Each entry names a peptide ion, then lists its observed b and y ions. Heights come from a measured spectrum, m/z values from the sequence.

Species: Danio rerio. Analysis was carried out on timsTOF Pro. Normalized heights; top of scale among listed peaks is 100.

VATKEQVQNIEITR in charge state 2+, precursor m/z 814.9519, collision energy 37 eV
272.16 29 b3
276.17 22 y2
389.25 44 y3
400.26 30 b4
518.29 57 y4
529.30 72 b5
631.38 23 y5
657.36 100 b6
745.42 89 y6
756.43 71 b7
873.48 35 y7
884.48 32 b8
972.55 57 y8
1100.61 39 y9
1111.61 51 b10
1229.65 9 y10
1240.65 19 b11

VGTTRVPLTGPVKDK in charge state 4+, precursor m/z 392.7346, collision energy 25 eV
258.14 14 b3
258.15 25 b5(2+)
262.14 14 y2
293.68 16 y5(2+)
307.68 18 b6(2+)
322.19 19 y6(2+)
359.19 16 b4
372.72 4 y7(2+)
390.23 43 y3
463.28 13 b9(2+)
489.30 40 y4
515.29 100 b5
527.32 13 y10(2+)
586.36 17 y5
614.36 26 b6
643.38 49 y6
655.89 29 y12(2+)
711.41 6 b7
744.43 23 y7
824.50 13 b8
857.51 4 y8
925.55 4 b9
954.56 4 y9
982.57 3 b10

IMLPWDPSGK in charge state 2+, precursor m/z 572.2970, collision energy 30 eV
245.13 27 b2
291.17 21 y3
358.22 19 b3
388.22 100 y4
503.25 40 y5
689.33 29 y6
756.37 14 b6
786.38 4 y7
899.46 17 y8
1030.50 18 y9

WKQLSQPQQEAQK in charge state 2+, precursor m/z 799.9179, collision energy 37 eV
315.18 83 b2
346.21 59 y3
443.24 59 b3
475.25 29 y4
556.32 100 b4
643.36 59 b5
771.41 22 b6
828.42 93 y7
956.48 22 y8
1043.51 51 y9
1124.58 22 b9
1156.60 100 y10

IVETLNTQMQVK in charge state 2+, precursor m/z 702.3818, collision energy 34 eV
213.16 60 b2
342.20 29 b3
374.24 59 y3
443.25 74 b4
505.28 100 y4
556.33 13 b5
633.34 43 y5
670.38 21 b6
734.39 71 y6
848.43 54 y7
961.51 13 y8
1062.56 31 y9
1191.60 15 y10
1290.67 51 y11

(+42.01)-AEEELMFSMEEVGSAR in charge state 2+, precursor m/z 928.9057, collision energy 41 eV
243.10 10 b2
246.16 10 y2
333.19 18 y3
372.14 48 b3
390.21 38 y4
489.28 24 y5
501.18 100 b4
614.27 35 b5
618.32 25 y6
745.31 23 b6
747.36 11 y7
878.40 7 y8
892.38 3 b7
965.44 6 y9
979.41 9 b8
1112.50 9 y10
1243.54 12 y11
1356.63 3 y12

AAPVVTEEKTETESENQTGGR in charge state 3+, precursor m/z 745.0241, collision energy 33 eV
240.13 72 b3
289.16 90 y3
316.66 80 y6(2+)
339.20 67 b4
390.21 49 y4
424.70 69 y8(2+)
438.27 65 b5
489.22 45 y9(2+)
518.27 53 y5
539.32 45 b6
539.74 44 y10(2+)
578.30 46 b11(2+)
604.26 39 y11(2+)
628.82 23 b12(2+)
632.31 93 y6
668.36 44 b7
693.34 9 b13(2+)
718.83 49 y13(2+)
736.86 20 b14(2+)
761.35 43 y7
783.36 46 y14(2+)
801.38 46 b15(2+)
847.88 40 y15(2+)
848.39 100 y8
898.40 83 y16(2+)
922.43 56 b17(2+)
925.50 44 b9
947.93 70 y17(2+)
977.43 38 y9
997.47 71 y18(2+)
1026.55 9 b10
1029.98 38 b20(2+)
1046.00 47 y19(2+)
1078.48 37 y10
1207.52 19 y11
1308.57 12 y12

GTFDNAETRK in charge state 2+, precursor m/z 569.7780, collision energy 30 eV
306.14 48 b3
404.26 50 y3
421.17 26 b4
533.30 54 y4
535.21 37 b5
604.34 100 y5
606.25 82 b6
718.38 46 y6
833.41 85 y7
980.48 17 y8
992.44 18 b9

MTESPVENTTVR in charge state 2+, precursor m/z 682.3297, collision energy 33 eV
362.14 53 b3
449.17 100 b4
476.28 61 y4
590.33 13 y5
645.29 77 b6
719.37 66 y6
818.44 13 y7
915.49 53 y8
1002.52 20 y9
1131.56 13 y10

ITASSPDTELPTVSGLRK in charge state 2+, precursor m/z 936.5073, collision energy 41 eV
215.14 51 b2
286.18 46 b3
303.21 14 y2
373.21 73 b4
460.24 64 b5
473.32 36 y4
560.35 100 y5
659.42 40 y6
672.32 15 b7
760.47 11 y7
773.37 49 b8
857.52 52 y8
902.41 40 b9
970.60 51 y9
1015.49 32 b10
1099.65 29 y10
1200.69 34 y11
1412.77 12 y13